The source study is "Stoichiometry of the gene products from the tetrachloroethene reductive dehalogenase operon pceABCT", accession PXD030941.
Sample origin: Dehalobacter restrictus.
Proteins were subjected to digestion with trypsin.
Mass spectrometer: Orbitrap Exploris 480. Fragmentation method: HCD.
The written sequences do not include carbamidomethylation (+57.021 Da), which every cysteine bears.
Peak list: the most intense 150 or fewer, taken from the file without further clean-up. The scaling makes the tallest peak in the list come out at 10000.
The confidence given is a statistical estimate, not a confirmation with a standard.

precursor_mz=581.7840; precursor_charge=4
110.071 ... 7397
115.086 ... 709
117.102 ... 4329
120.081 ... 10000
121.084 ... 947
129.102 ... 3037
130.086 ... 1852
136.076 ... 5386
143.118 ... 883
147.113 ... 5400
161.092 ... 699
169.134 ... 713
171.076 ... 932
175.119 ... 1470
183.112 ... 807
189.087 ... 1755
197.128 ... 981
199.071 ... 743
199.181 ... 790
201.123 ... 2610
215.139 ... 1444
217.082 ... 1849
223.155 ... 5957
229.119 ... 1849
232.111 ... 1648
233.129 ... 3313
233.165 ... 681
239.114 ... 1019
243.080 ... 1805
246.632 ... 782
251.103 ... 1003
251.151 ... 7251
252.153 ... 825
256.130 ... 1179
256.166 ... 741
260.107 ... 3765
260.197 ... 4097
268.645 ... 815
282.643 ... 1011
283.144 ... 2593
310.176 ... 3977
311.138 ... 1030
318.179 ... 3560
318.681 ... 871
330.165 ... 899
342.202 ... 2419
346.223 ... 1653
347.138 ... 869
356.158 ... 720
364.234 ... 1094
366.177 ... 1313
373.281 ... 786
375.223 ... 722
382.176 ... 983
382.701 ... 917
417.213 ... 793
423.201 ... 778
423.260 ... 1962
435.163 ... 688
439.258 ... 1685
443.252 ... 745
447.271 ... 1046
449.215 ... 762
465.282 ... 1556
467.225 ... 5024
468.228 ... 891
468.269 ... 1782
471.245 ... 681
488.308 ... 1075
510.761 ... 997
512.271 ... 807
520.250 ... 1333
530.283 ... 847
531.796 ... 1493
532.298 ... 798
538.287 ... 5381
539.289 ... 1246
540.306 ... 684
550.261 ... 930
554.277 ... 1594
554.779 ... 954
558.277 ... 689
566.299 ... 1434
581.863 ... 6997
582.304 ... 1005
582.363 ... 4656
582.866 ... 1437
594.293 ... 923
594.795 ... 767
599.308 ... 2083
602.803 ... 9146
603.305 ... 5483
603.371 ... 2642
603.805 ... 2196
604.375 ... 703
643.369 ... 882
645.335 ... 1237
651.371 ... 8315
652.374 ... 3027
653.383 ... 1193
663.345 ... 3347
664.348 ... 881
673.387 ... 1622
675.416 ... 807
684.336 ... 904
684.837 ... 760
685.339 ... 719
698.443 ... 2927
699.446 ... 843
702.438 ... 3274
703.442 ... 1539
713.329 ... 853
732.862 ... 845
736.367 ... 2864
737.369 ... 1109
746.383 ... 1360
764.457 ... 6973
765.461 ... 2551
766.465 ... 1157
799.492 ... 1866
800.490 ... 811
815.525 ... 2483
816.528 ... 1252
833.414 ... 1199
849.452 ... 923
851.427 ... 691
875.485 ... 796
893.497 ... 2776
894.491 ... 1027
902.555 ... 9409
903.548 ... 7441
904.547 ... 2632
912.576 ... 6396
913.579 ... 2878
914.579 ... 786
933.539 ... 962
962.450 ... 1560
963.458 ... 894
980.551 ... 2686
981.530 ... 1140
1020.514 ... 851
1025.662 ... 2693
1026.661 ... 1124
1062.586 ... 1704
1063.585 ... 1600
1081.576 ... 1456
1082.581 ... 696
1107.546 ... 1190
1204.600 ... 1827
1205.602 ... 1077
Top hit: FYALAM(ox)FPYPSGNLHMGHVR - very high
Molecular formula: C108H154N28O26S2
Theoretical neutral mass: 2323.1030 Da
Precursor mass error: +1.7 ppm
Matched intensity: 24%
Bonds covered: 14 of 19
Species: Dehalobacter restrictus
Precursor neutral mass: 2323.107 Da
Residues whose order the peaks leave open: F1-Y2, L4-A5, G12-N13, G17-V19
Ions assigned: 175.119 (y1), 468.269 (y4), 599.308 (y5), 736.367 (y6), 849.452 (y7), 1020.514 (y9), 510.761 (y9^2), 1107.546 (y10), 554.277 (y10^2), 1204.600 (y11), 602.803 (y11^2), 684.336 (y12^2), 732.862 (y13^2), 311.138 (b2), 382.176 (b3), 566.299 (b5), 713.329 (b6), 594.293 (y11-17^2), 283.144 (a2), 685.339 (a6), 256.166 (internal-ALA), 356.158 (internal-PSGN), 110.071 (Imm-H), 120.081 (Imm-F), 136.076 (Imm-Y), 121.084 (Imm-F 13C), 554.779 (y10^2 13C), 594.795 (y11-17^2 13C), 603.305 (y11^2 13C), 603.805 (y11^2 13C2), 684.837 (y12^2 13C), 737.369 (y6 13C), 1205.602 (y11 13C)
Probably mixed in: LDHTPVTSEILDIYK (3+), giving 147.113 (y1), 229.119 (b2), 310.176 (y2), 366.177 (b3), 423.260 (y3), 467.225 (b4), 538.287 (y4), 651.371 (y5), 663.345 (b6), 764.457 (y6), 851.427 (b8), 893.497 (y7), 1081.576 (y9)